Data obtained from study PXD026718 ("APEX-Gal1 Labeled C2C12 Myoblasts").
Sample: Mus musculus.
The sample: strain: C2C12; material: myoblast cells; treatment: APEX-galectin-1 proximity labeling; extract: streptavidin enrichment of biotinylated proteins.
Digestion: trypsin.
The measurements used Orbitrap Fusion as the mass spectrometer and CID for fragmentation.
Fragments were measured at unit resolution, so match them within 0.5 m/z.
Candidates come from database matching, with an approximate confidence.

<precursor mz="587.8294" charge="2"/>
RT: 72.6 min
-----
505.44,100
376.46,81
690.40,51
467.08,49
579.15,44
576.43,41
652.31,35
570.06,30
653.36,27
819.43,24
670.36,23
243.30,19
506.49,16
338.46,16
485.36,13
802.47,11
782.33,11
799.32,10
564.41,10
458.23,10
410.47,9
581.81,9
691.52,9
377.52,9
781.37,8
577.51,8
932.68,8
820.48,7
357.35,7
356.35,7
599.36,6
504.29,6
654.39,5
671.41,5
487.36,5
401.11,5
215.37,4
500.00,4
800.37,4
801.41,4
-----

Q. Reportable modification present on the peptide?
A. Yes, it is modified: a TMT 6/10/11-plex tag on K8.

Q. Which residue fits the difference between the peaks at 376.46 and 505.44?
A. Measured gap 128.98 versus residue mass 129.04: a match to glutamate (E).

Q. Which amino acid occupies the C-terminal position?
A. K, lysine.

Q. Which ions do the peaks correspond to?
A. 376.46 (y1), 505.44 (y2), 576.43 (y3), 690.40 (y4), 819.43 (y5), 410.47 (y5²⁺), 932.68 (y6), 467.08 (y6²⁺), 243.30 (b2), 356.35 (b3), 485.36 (b4), 599.36 (b5), 670.36 (b6), 799.32 (b7), 487.36 (y2-H2O), 802.47 (y5-NH3), 338.46 (b3-H2O), 652.31 (b6-H2O), 781.37 (b7-H2O), 782.33 (b7-NH3), 215.37 (a2), 579.15 (p-H2O²⁺), 377.52 (y1 iso1), 506.49 (y2 iso1), 577.51 (y3 iso1), 671.41 (b6 iso1), 691.52 (y4 iso1), 800.37 (b7 iso1), 820.48 (y5 iso1)

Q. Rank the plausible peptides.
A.
* ELLENAEK(tmt)	0.99